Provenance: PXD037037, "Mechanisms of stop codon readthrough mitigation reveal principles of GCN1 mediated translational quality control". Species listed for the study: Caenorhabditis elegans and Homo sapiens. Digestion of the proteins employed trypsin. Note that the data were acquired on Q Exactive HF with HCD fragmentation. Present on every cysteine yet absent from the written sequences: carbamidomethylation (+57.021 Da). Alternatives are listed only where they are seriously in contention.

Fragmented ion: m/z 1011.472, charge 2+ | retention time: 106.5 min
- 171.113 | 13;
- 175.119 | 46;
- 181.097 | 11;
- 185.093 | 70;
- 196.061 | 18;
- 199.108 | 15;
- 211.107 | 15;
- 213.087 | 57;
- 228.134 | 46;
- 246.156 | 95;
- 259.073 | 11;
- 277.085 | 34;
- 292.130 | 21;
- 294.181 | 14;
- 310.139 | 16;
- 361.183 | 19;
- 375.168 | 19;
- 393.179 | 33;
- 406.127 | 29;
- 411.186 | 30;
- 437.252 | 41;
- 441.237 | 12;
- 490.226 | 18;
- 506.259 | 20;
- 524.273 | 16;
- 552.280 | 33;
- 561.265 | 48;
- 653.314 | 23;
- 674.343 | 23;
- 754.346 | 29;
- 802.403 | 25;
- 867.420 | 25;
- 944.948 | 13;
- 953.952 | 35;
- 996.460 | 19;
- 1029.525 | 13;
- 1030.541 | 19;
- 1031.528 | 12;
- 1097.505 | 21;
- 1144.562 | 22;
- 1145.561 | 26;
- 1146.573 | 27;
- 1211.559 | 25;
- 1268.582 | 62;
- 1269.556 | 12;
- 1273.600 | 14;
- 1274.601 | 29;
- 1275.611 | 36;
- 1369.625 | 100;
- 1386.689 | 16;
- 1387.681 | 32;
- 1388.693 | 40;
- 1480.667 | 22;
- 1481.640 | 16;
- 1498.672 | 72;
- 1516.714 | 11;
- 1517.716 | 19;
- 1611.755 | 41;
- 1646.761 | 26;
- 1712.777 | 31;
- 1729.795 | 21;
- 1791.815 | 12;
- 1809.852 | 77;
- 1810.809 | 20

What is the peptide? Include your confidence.
DPPTLETGNTELSDDYVR
Certainty: secure

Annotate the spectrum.
171.11 -> int PT-CO, 175.12 -> y1, 181.10 -> int PT-H2O, 185.09 -> a2, 199.11 -> int PT, 213.09 -> b2, 292.13 -> b3-H2O, 310.14 -> b3, 393.18 -> b4-H2O, 411.19 -> b4, 437.25 -> y3, 441.24 -> int PTLE, 506.26 -> b5-H2O, 524.27 -> b5, 552.28 -> y4, 653.31 -> b6, 754.35 -> y6, 867.42 -> y7, 944.95 -> y17-H2O²⁺, 953.95 -> y17²⁺, 996.46 -> y8, 1097.51 -> y9, 1211.56 -> y10, 1268.58 -> b12, 1369.63 -> y12, 1480.67 -> y13-H2O, 1481.64 -> y13-NH3, 1498.67 -> y13, 1611.76 -> y14, 1712.78 -> y15, 1791.82 -> y16-H2O, 1809.85 -> y16
Probably mixed in: VQM(ox)EELEDNLQIAEDAR, 2+, precursor 1009.97. Ions: 228.13 -> b2, 246.16 -> y2, 361.18 -> y3, 375.17 -> b3, 490.23 -> y4, 561.27 -> y5, 674.34 -> y6, 802.40 -> y7, 1144.56 -> y10, 1273.60 -> y11, 1386.69 -> y12